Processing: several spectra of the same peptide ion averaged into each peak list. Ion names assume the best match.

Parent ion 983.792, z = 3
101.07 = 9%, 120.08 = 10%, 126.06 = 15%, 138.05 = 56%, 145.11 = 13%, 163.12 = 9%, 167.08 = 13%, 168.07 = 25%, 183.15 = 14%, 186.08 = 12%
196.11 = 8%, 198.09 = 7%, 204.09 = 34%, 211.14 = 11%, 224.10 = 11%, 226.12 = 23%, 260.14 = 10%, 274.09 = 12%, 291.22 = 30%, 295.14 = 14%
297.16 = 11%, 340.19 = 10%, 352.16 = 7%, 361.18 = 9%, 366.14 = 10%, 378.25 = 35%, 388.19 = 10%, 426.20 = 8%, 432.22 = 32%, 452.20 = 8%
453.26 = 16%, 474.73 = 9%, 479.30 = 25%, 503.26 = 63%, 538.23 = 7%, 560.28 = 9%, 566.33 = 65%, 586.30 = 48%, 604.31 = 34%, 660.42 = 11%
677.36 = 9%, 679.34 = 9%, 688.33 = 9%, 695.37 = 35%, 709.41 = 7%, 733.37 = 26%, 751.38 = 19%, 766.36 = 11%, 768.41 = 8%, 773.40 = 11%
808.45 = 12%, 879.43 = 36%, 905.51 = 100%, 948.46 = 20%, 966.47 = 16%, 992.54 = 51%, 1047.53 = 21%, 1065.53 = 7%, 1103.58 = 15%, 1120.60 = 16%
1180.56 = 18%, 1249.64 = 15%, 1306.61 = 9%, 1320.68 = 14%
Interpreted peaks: 291.22: y1 +K[iTRAQ4plex] | 378.25: y2 +S | 479.30: y3 +T | 566.33: y4 +S | 695.37: y5 +E | 808.45: y6 +L | 905.51: y7 +P | 453.26: y7++ | 992.54: y8 +S | 1120.60: y9 +Q | 1249.64: y10 +E | 1320.68: y11 +A | 773.40: y13++ +PQ | 260.14: b1 +[iTRAQ4plex]-D | 361.18: b2 +T | 432.22: b3 +A | 503.26: b4 +A | 604.31: b5 +T | 751.38: b6 +F | 879.43: b7 +Q | 966.47: b8 +S | 1065.53: b9 +V | 1180.56: b10 +D | 677.36: y5-H2O | 1103.58: y9-NH3 | 586.30: b5-H2O | 733.37: b6-H2O | 948.46: b8-H2O | 1047.53: b9-H2O | 1306.61: b12-H3PO4 | 183.15: int. PL-CO | 211.14: int. PL | 226.12: int. PQ | 297.16: int. PQA | 340.19: int. PLE | 426.20: int. PQAE | 101.07: imm Q | 120.08: imm F | 145.11: intact tag
Top candidate: [iTRAQ4plex]-DTAATFQSVDGS[Phospho]PQAEQSPLESTSK[iTRAQ4plex], probability 99%
Chemical formula: C115[13C]6H194N31[15N]2O50P | Calculated monoisotopic mass: 2948.3532 Da | Cleavages seen: 22 of 24 | Residues the ladder does not order: G11-S12, P13-Q14

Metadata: The sample material stems from Mus musculus. Method used for fragmentation: HCD.